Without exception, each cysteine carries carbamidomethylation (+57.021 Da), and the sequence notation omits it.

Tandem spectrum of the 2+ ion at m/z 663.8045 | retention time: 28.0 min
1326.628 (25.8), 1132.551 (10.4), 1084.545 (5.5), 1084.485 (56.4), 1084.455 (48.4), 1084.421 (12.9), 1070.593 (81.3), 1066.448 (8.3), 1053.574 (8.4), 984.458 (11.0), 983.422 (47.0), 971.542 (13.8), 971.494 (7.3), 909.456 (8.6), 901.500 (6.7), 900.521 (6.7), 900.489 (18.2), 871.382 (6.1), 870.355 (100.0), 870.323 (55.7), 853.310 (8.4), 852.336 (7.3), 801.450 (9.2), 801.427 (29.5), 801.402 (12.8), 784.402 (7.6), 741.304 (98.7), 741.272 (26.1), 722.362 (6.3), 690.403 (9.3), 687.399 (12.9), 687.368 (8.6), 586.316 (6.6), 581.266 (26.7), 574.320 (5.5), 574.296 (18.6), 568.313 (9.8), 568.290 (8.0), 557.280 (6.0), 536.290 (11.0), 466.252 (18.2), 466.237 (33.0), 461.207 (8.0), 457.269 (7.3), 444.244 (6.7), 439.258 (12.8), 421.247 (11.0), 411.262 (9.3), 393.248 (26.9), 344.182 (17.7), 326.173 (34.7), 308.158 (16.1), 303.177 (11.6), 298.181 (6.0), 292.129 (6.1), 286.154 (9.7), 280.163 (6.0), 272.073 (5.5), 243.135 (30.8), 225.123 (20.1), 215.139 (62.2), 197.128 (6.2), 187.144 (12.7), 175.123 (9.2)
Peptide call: ELTLECDYQR
Estimated confidence: very high
Theoretical neutral mass: 1325.5922 Da; Error: +1.7 ppm; Explained intensity: 49%; Cleavages seen: 7 of 9; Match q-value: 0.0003; Protein: Atypical kinase COQ8A, mitochondrial (Coq8a, Q60936); Order not shown by the fragments: E1-L2, Q9-R10
Fragment annotation:
1326.628 (25.8) [unassigned], 1132.551 (10.4) [unassigned], 1084.545 (5.5) [unassigned], 1084.485 (56.4) [y(8)], 1084.455 (48.4) [unassigned], 1084.421 (12.9) [unassigned], 1070.593 (81.3) [unassigned], 1066.448 (8.3) [y(8)-H2O], 1053.574 (8.4) [unassigned], 984.458 (11.0) [unassigned], 983.422 (47.0) [y(7)], 971.542 (13.8) [unassigned], 971.494 (7.3) [unassigned], 909.456 (8.6) [unassigned], 901.500 (6.7) [unassigned], 900.521 (6.7) [unassigned], 900.489 (18.2) [unassigned], 871.382 (6.1) [unassigned], 870.355 (100.0) [y(6)], 870.323 (55.7) [unassigned], 853.310 (8.4) [y(6)-NH3], 852.336 (7.3) [y(6)-H2O], 801.450 (9.2) [unassigned], 801.427 (29.5) [unassigned], 801.402 (12.8) [unassigned], 784.402 (7.6) [unassigned], 741.304 (98.7) [y(5)], 741.272 (26.1) [unassigned], 722.362 (6.3) [unassigned], 690.403 (9.3) [unassigned], 687.399 (12.9) [unassigned], 687.368 (8.6) [unassigned], 586.316 (6.6) [b(5)], 581.266 (26.7) [y(4)], 574.320 (5.5) [unassigned], 574.296 (18.6) [unassigned], 568.313 (9.8) [unassigned], 568.290 (8.0) [b(5)-H2O], 557.280 (6.0) [unassigned], 536.290 (11.0) [unassigned], 466.252 (18.2) [unassigned], 466.237 (33.0) [y(3)], 461.207 (8.0) [unassigned], 457.269 (7.3) [b(4)], 444.244 (6.7) [unassigned], 439.258 (12.8) [b(4)-H2O], 421.247 (11.0) [unassigned], 411.262 (9.3) [unassigned], 393.248 (26.9) [unassigned], 344.182 (17.7) [b(3)], 326.173 (34.7) [b(3)-H2O], 308.158 (16.1) [unassigned], 303.177 (11.6) [y(2)], 298.181 (6.0) [unassigned], 292.129 (6.1) [int(YQ)], 286.154 (9.7) [y(2)-NH3], 280.163 (6.0) [unassigned], 272.073 (5.5) [unassigned], 243.135 (30.8) [b(2)], 225.123 (20.1) [b(2)-H2O], 215.139 (62.2) [a(2)], 197.128 (6.2) [unassigned], 187.144 (12.7) [unassigned], 175.123 (9.2) [unassigned]

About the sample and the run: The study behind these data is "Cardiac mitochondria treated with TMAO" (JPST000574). This sample is of Mus musculus origin. Sample conditions: run type: fraction series; material: cardiac mitochondria; extract: SDS-PAGE in-gel tryptic digest. The protease here was trypsin. Mass spectrometer: TripleTOF 5600.